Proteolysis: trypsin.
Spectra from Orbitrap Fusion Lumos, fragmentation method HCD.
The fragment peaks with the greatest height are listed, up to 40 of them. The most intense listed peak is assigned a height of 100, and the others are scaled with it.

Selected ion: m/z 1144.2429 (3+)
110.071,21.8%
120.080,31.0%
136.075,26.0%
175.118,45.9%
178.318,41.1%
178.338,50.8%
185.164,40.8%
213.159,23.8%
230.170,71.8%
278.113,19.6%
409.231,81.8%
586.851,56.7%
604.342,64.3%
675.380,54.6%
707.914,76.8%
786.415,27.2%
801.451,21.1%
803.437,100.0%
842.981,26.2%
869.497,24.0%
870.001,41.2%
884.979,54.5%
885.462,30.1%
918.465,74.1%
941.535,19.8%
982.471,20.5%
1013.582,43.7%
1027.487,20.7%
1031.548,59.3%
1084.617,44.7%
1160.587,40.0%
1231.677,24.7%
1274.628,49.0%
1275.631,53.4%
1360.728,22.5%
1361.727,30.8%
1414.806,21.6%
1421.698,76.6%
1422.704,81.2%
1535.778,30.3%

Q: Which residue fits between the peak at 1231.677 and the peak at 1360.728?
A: Peak-to-peak difference 129.051; matches glutamate (E), residue mass 129.043.

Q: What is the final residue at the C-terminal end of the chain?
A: Arginine, symbol R.

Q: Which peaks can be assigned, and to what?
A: 175.118 -> y1 +R, 604.342 -> y6, 675.380 -> y7 +A, 803.437 -> y8 +Q, 918.465 -> y9 +D, 1031.548 -> y10 +L, 1160.587 -> y11 +E, 1274.628 -> y12 +N, 1421.698 -> y13 +F, 213.159 -> b2 +IV, 1013.582 -> b7, 1084.617 -> b8 +A, 1231.677 -> b9 +F, 1360.728 -> b10 +E, 786.415 -> y8-NH3, 1027.487 -> y18-NH3^2, 185.164 -> a2, 278.113 -> int. YN, 120.080 -> immonium F, 136.075 -> immonium Y, 230.170 -> whole tag, 1275.631 -> y12 M+1, 1361.727 -> b10 M+1, 1422.704 -> y13 M+1

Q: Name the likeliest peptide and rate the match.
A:
1) IVEEANK(+229.16)AFEYNMQIFNELDQAGSTLAR, probability 99%

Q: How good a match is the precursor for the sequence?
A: Theoretical m/z = 1144.2432, thus error = -0.3 ppm.